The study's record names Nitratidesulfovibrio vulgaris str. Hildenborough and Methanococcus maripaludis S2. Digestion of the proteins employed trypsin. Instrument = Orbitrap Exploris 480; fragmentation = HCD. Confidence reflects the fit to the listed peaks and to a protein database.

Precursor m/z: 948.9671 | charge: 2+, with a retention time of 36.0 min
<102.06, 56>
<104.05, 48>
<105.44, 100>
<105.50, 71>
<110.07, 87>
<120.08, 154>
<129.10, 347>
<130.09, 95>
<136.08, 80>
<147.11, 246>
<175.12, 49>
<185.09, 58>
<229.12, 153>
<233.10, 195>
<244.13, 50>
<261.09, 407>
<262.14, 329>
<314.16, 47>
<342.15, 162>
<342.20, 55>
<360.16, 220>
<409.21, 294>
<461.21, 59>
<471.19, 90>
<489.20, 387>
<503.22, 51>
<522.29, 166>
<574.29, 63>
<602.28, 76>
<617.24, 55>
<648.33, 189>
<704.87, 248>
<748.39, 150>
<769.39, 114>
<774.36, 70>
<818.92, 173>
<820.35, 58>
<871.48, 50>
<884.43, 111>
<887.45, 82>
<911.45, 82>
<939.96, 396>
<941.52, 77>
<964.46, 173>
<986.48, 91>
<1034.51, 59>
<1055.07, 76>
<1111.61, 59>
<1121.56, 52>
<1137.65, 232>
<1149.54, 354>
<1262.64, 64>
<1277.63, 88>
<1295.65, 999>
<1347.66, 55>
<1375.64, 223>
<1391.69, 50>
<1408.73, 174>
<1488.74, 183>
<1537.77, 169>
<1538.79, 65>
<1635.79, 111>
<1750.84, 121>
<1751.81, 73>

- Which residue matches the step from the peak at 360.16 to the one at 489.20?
  The step is 129.04; glutamate (E) has residue mass 129.04 and matches it.

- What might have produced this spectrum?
  1. EMVELPMRYPELFDK: 99%

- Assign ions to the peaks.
  147.11 -> y1 +K, 262.14 -> y2 +D, 409.21 -> y3 +F, 522.29 -> y4 +L, 748.39 -> y6 +PE, 911.45 -> y7 +Y, 1295.65 -> y10 +PMR, 648.33 -> y10^2, 1408.73 -> y11 +L, 704.87 -> y11^2, 1537.77 -> y12 +E, 769.39 -> y12^2, 818.92 -> y13^2 +V, 261.09 -> b2 +EM, 360.16 -> b3 +V, 489.20 -> b4 +E, 602.28 -> b5 +L, 986.48 -> b8 +PMR, 1149.54 -> b9 +Y, 1375.64 -> b11 +PE, 1635.79 -> b13 +LF, 129.10 -> y1-H2O, 130.09 -> y1-NH3, 244.13 -> y2-H2O, 1277.63 -> y10-H2O, 1391.69 -> y11-NH3, 342.15 -> b3-H2O, 471.19 -> b4-H2O, 102.06 -> a1, 233.10 -> a2, 461.21 -> a4, 574.29 -> a5, 1347.66 -> a11, 939.96 -> parent-H2O^2, 229.12 -> VE internal, 342.20 -> VEL internal, 774.36 -> PMRYPE internal, 104.05 -> imm M, 120.08 -> imm F, 136.08 -> imm Y

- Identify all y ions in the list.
  y1, y2, y3, y4, y6, y7, y10, y11, y12 and y13.

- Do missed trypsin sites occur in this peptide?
  1 altogether: after R8.

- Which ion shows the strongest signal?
  Ion: y10. m/z: 1295.65. Corresponds to the last 10 residues (PMRYPELFDK), charge 1+.

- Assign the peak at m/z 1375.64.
  The peak at m/z 1375.64 comes from b11, that is, the first 11 residues (EMVELPMRYPE), charge 1+.